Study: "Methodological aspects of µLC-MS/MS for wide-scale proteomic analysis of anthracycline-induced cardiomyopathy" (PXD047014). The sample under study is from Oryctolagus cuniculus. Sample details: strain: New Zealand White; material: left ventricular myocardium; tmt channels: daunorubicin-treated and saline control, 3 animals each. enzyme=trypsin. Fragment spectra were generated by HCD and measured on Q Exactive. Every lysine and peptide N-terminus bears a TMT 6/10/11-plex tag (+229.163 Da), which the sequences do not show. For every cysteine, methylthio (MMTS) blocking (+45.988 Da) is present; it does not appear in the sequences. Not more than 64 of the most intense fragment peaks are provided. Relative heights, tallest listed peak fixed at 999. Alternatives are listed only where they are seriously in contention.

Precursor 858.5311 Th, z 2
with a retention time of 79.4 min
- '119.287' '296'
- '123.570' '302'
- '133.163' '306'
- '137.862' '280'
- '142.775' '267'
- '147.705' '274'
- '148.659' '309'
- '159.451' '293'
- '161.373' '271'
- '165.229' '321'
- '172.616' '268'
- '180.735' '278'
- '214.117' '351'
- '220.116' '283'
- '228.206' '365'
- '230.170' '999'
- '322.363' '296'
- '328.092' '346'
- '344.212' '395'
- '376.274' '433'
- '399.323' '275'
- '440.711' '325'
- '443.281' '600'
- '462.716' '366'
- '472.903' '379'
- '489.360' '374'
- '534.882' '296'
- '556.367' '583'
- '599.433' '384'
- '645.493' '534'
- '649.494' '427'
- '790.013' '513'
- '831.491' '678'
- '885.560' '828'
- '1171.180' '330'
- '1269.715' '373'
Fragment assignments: 376.274 is y1 +K; 489.360 is y2 +L; 885.560 is y6; 344.212 is b1 +N; 443.281 is b2 +V; 556.367 is b3 +L; 831.491 is b5 +FQ; 230.170 is intact tag
Peptide call: NVLFQPVAELK - 99%
Molecular formula: C75[13C]8H136N16[15N]2O20
Theoretical neutral mass: 1715.0387 Da
Share of listed intensity explained: 34%
Cleavages seen: 6 of 10